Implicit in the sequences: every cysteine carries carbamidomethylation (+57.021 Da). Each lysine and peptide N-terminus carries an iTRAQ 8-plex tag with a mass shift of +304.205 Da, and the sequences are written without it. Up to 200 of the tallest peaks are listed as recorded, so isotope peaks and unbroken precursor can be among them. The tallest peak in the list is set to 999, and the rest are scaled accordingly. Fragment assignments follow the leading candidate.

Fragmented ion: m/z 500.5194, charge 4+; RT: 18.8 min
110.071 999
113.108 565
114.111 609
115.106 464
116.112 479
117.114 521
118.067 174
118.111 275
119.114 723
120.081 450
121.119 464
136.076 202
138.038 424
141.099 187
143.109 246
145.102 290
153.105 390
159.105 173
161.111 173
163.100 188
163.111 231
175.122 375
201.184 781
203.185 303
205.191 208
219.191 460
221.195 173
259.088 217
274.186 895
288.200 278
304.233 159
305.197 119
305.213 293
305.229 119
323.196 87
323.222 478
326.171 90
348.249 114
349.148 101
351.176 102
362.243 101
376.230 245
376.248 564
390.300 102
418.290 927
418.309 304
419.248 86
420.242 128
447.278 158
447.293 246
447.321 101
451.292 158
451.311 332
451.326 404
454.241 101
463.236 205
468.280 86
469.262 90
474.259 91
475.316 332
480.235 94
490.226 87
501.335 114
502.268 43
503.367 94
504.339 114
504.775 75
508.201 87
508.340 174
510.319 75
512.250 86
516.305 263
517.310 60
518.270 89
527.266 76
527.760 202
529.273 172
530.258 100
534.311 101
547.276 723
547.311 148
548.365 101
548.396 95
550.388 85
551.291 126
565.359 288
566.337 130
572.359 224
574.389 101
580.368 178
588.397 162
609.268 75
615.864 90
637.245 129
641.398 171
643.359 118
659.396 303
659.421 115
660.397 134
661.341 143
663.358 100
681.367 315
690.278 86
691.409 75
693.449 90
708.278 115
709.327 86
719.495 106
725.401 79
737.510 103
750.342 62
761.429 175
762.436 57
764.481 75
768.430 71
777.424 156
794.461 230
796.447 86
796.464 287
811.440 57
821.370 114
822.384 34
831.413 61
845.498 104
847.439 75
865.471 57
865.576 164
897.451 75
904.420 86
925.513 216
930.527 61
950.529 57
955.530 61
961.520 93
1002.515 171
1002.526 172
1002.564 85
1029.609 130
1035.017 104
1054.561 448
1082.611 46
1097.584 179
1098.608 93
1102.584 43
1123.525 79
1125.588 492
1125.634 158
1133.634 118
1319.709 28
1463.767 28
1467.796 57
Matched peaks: imm(H) (110.071), reporter ion (113.108), reporter ion (114.111), reporter ion (115.106), reporter ion (116.112), reporter ion (117.114), reporter ion (118.111), reporter ion (119.114), reporter ion (121.119), y(1) (175.122), y(2) (274.186), whole tag (305.213), a(1) (390.300), b(1) (418.290), b(6)-H2O(2+) (454.241), b(7)(2+) (527.760), y(5)-H2O (529.273), y(5)-NH3 (530.258), y(5) (547.276), b(3) (572.359), b(4)-H2O (641.398), y(6)-NH3 (643.359), b(4) (659.396), b(4) iso1 (660.397), b(10)-H2O(2+) (661.341), y(7) (761.429), y(7) iso1 (762.436), b(5) (796.464), b(6) (925.513), b(7) (1054.561), a(8) (1097.584), b(8) (1125.588)
Match: LPGSHEEALTIGTDVR
ID confidence: 0.99
PTMs: only the fixed ones; Molecular formula: C79[13C]7H143N24[15N]O29; Mass error: -10.2 ppm; Share of listed intensity explained: 40%; Backbone bonds with an ion: 11 of 15; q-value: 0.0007; From protein: Phytochrome (phyB, A0A109NWZ2); Position in protein: 145-160; Protein's organism: Arachis hypogaea; Neutral mass: 1998.048 Da; Stretches of unproven order: P2-G3, T10-I11, G12-D14

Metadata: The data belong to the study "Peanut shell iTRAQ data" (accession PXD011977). Source organism: Arachis hypogaea. Proteins were proteolysed with trypsin. Measurements were performed with TripleTOF 5600 as the instrument.